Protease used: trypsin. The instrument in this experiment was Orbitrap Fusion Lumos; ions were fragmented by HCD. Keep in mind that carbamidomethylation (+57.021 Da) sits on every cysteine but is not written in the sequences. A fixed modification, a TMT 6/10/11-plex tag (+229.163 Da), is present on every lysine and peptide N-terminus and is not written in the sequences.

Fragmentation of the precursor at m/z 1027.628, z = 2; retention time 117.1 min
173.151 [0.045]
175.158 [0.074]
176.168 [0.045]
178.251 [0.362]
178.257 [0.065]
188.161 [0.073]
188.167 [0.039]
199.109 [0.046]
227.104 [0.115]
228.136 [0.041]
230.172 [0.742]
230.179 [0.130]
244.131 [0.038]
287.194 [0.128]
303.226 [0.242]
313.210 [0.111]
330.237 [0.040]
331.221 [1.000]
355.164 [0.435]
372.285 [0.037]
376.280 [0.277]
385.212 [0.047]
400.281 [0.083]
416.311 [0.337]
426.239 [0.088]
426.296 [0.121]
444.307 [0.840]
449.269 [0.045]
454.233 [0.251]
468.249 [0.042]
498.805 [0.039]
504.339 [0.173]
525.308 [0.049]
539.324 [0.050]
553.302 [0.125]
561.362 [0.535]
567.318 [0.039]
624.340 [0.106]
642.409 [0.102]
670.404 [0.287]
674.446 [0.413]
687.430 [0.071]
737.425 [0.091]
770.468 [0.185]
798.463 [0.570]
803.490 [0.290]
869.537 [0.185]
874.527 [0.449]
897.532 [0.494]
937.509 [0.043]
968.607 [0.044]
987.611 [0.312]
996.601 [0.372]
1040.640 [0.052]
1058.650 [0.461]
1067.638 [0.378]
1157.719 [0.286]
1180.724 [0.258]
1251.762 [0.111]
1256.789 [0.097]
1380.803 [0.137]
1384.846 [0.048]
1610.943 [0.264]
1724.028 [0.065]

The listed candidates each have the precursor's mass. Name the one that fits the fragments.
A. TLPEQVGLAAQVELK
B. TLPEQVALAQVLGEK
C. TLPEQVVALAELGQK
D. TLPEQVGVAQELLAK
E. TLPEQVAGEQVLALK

Best fit: C
Ion matches (b and y): 13 for A, 11 for B, 23 for C, 11 for D and 11 for E.

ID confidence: confident, 99%
Fragment ions:
199.109  int PE-CO
227.104  int PE
228.136  int QV
230.172  tag ion
303.226  a1
331.221  b1
355.164  int PEQ
376.280  y1
385.212  int ALAE
416.311  a2
426.296  b2-H2O
444.307  b2
454.233  int PEQV
468.249  int LPEQ
504.339  y2
553.302  int PEQVV
561.362  y3
624.340  int PEQVVA
642.409  a4
670.404  b4
674.446  y4
770.468  a5
798.463  b5
803.490  y5
869.537  a6
874.527  y6
897.532  b6
968.607  a7
987.611  y7
996.601  b7
1040.640  y8-H2O
1058.650  y8
1067.638  b8
1157.719  y9
1180.724  b9
1251.762  b10
1256.789  y10
1380.803  b11
1384.846  y11
1610.943  y13
1724.028  y14